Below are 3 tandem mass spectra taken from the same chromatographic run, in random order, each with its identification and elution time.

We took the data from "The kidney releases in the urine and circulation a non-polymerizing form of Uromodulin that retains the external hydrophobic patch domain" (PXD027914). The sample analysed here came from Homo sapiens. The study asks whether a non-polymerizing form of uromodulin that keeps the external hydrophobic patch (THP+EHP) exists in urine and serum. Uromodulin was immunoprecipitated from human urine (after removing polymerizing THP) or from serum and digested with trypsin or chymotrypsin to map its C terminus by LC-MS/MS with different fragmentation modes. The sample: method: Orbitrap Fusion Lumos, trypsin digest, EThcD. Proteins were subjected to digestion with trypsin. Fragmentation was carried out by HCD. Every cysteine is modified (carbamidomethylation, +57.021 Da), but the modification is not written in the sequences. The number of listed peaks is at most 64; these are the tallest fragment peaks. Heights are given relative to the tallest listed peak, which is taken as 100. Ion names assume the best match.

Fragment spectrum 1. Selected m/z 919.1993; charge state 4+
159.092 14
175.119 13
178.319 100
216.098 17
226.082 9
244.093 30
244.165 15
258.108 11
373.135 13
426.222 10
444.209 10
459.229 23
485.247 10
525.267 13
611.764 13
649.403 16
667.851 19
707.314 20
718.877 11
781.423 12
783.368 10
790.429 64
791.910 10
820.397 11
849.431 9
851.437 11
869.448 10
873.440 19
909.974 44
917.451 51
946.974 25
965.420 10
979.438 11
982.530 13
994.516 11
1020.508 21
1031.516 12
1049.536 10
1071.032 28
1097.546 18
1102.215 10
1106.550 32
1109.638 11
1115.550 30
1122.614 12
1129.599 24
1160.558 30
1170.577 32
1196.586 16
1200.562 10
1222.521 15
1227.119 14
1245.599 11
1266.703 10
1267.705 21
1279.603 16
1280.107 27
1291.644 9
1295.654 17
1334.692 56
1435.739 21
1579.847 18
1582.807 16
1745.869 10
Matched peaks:
  175.119 y1
  649.403 y5
  994.516 y8
  1122.614 y9
  1334.692 y11
  667.851 y11++
  1435.739 y12
  1582.807 y13
  791.910 y13++
  1745.869 y14
  873.440 y14++
  946.974 y15++
  1020.508 y16++
  1071.032 y17++
  1106.550 y18++
  1170.577 y19++
  1227.119 y20++
  1291.644 y21++
  244.093 b2
  373.135 b3
  1097.546 y18-H2O++
  226.082 b2-H2O
  216.098 a2
  444.209 int SVQE
Candidates, best first:
- NEEYNKSVQEIQATFFYFTPN[+0.9840]KTEDTIFLR 98%
Elution time: 149.1 minutes

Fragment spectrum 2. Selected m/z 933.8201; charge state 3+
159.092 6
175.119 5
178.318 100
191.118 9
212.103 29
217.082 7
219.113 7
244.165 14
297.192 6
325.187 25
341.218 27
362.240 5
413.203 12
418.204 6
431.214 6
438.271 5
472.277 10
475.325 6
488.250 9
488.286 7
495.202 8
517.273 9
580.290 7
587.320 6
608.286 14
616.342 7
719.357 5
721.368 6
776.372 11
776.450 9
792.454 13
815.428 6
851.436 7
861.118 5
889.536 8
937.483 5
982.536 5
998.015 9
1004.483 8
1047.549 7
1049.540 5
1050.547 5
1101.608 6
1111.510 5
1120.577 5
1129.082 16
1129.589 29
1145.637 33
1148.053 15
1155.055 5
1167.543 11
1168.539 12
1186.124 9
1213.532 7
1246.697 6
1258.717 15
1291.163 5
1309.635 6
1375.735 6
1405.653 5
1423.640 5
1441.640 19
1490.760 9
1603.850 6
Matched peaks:
  362.240 y3
  475.325 y4
  776.450 y7
  889.536 y8
  1145.637 y10
  1246.697 y11
  1375.735 y12
  1490.760 y13
  1603.850 y14
  998.015 y17++
  1047.549 y18++
  1129.082 y19++
  1291.163 y22++
  861.118 y22+++
  219.113 b2
  1120.577 y19-NH3++
  191.118 a2
  325.187 int PNI
  488.250 int PNIY
  587.320 int PNIYV
  1129.589 y19++ 13C
Candidates, best first:
- FAPNIYVLDYLN[+0.9840]ETQQLTAELKSK 98%
Elution time: 150.0 minutes

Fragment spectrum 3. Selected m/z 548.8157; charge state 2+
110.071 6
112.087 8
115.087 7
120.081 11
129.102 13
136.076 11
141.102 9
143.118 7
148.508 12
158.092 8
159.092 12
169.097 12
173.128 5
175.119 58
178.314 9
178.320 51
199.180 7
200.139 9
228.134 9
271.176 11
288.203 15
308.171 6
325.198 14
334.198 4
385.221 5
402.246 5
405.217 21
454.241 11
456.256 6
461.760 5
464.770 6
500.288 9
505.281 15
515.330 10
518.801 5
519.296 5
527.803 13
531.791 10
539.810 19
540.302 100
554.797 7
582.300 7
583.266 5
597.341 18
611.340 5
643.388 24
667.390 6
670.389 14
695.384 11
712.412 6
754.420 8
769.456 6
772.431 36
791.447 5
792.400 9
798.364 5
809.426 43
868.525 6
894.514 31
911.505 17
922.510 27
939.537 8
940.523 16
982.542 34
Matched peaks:
  175.119 y1
  288.203 y2
  402.246 y3
  515.330 y4
  643.388 y5
  772.431 y6
  464.770 y7++
  500.288 y8++
  169.097 b2
  325.198 b3
  454.241 b4
  582.300 b5
  695.384 b6
  809.426 b7
  405.217 b7++
  922.510 b8
  461.760 b8++
  158.092 y1-NH3
  271.176 y2-NH3
  385.221 y3-NH3
  754.420 y6-H2O
  911.505 y7-NH3
  456.256 y7-NH3++
  982.542 y8-NH3
  308.171 b3-NH3
  792.400 b7-NH3
  141.102 a2
  667.390 a6
  894.514 a8
  539.810 prec-H2O++
  540.302 prec-NH3++
  200.139 int LN-CO
  228.134 int LN
  112.087 Imm-R-NH3
Candidates, best first:
- PAREQLNLR 99%
Elution time: 70.1 minutes